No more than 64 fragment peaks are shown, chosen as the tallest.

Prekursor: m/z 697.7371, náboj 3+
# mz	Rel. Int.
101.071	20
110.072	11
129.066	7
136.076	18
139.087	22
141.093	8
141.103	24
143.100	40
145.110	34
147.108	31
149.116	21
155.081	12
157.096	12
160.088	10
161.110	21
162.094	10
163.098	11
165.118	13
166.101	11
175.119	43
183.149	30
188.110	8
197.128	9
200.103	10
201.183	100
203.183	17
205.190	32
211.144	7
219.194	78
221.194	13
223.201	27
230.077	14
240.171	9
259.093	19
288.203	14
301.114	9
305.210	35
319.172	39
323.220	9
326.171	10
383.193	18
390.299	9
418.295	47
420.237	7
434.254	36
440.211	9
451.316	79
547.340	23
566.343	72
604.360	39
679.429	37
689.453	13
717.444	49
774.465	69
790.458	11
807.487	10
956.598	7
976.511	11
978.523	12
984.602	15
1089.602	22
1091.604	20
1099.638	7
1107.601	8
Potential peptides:
#1 (itraq8)-ELGLGPIDGGAQIDK(itraq8) [99%]
Modified residues: an iTRAQ 8-plex tag on the N-terminus and an iTRAQ 8-plex tag on K15
Chemical formula: C78[13C]14H155N23[15N]2O29
Calculated mass: 2090.1833 Da
Share of listed intensity explained: 39%
Cleavages seen: 11 of 14
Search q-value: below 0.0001
From protein: Dihydropyrimidinase like 5b (A0A3Q1EZZ6)
Protein positions: 506-520
Organism: Acanthochromis polyacanthus
Precursor neutral mass: 2090.189 Da
Order not shown by the fragments: P6-I7, G9-A11
Explained peaks:
  101.07 imm Q
  230.08 DGG internal
  301.11 DGGA internal
  305.21 intact tag
  326.17 PID internal
  383.19 GPID internal
  434.25 b1
  440.21 PIDGG internal
  451.32 y1
  547.34 b2
  566.34 y2
  604.36 b3
  679.43 y3
  689.45 a4
  717.44 b4
  774.47 b5
  790.46 y4-NH3
  807.49 y4
  984.60 b7
  1099.64 b8
  1107.60 y8

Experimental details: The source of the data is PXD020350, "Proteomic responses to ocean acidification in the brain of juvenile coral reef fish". Biological source: Acanthochromis polyacanthus. Experimental condition: material: whole brain; time: juvenile, 5 weeks old; extract: protein, tryptic peptides, SCX fractionated; mixed channels: control and elevated CO2 (short-term, long-term, inter-generational) for sensitive and tolerant parental phenotypes. Digestion: trypsin. The measurements were made on Q Exactive HF.